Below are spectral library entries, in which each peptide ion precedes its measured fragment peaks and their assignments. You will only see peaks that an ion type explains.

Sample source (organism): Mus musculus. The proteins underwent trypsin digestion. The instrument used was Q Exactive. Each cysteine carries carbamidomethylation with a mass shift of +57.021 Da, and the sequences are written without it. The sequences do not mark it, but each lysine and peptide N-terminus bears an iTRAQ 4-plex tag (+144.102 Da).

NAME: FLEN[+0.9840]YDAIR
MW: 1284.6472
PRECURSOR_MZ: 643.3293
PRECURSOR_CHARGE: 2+
mz	Intensity	ion
120.081	0.08	imm. F
136.076	0.15	imm. Y
145.108	0.31	whole tag
158.093	0.09	y1-NH3
175.119	0.55	y1
264.183	0.13	a1
271.177	0.10	y2-NH3
279.098	0.05	internal N[+0.9840]Y
288.203	0.06	y2
292.178	0.29	b1
342.215	0.05	y3-NH3
350.135	0.07	internal YDA
359.240	0.72	y3
394.125	0.06	internal N[+0.9840]YD
405.262	0.08	b2
457.242	0.05	y4-NH3
474.268	0.07	y4
534.305	0.21	b3
637.331	1.00	y5
649.333	0.23	b4
734.348	0.04	y6-H2O
735.328	0.06	y6-NH3
752.358	0.41	y6
881.401	0.21	y7
927.423	0.15	b6
994.485	0.27	y8
998.459	0.05	b7
Conf.: high

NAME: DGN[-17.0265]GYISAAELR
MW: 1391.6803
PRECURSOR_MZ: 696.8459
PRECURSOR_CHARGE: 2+
mz	Intensity	ion
136.076	0.30	imm. Y
145.109	0.82	whole tag
158.092	0.17	y1-NH3
175.119	0.85	y1
232.141	0.13	a1
271.176	0.19	y2-NH3
288.203	0.70	y2
317.157	0.09	b2
414.174	1.00	b3
443.199	0.11	a4
471.195	0.36	b4
559.320	0.11	y5
606.264	0.63	a5
634.259	0.54	b5
646.352	0.49	y6
747.343	0.17	b6
759.435	0.29	y7
816.365	0.17	b7-H2O
834.378	0.10	b7
922.498	0.11	y8
976.448	0.10	b9
979.520	0.73	y9
1133.555	0.22	y11
Conf.: fairly high

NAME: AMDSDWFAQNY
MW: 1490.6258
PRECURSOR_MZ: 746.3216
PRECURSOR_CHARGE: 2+
mz	Intensity	ion
101.071	0.04	imm. Q
120.081	0.46	imm. F
136.076	0.36	imm. Y
145.109	0.08	whole tag
159.092	0.11	imm. W
182.081	0.07	y1
188.150	0.03	a1
200.103	0.06	internal AQ
216.146	0.06	b1
243.109	0.04	internal QN
279.097	0.09	y2-NH3
296.124	0.06	y2
347.187	0.04	b2
389.144	0.03	internal SDW
406.172	0.04	y3-H2O
462.214	0.26	b3
531.234	0.03	b4-H2O
549.247	0.08	b4
646.262	0.07	b5-H2O
664.273	1.00	b5
822.358	0.15	a6
850.353	0.32	b6
997.423	0.09	b7
Conf.: high